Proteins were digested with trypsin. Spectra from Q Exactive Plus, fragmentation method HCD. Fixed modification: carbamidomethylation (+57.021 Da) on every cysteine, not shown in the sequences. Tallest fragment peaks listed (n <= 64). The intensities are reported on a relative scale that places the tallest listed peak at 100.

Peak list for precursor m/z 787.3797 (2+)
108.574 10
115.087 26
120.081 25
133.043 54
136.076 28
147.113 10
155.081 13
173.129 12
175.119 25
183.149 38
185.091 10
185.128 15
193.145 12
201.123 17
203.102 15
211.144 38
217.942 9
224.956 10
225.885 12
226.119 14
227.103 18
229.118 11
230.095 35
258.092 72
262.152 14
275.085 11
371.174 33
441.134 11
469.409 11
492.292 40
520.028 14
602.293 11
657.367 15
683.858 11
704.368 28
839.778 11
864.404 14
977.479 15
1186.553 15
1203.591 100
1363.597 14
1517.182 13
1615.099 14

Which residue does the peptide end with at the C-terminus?
The residue is arginine (R).

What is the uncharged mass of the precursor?
The m/z less the proton mass (1.00728), all multiplied by 2, is 1572.745 Da.

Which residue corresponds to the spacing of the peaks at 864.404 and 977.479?
The separation is 113.075, consistent with leucine or isoleucine (L/I) at residue mass 113.084.

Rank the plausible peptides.
  LPCPELCPDAVFR, confident, 99%

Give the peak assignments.
y1+ 175.119, y4+ 492.292, y6+ 704.368, y7+ 864.404, y8+ 977.479, y10+ 1203.591, y10++ 602.293, y11+ 1363.597, b2+ 211.144, b3+ 371.174, y10-NH3+ 1186.553, a2+ 183.149, int. PE 227.103, int. PC-CO 230.095, int. PC 258.092, imm(F) 120.081, imm(C(cam)) 133.043

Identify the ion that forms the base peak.
m/z 1203.591 is assigned as y10+, that is, the last 10 residues (PELCPDAVFR), charge 1+.

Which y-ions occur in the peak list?
y1, y4, y6, y7, y8, y10 and y11.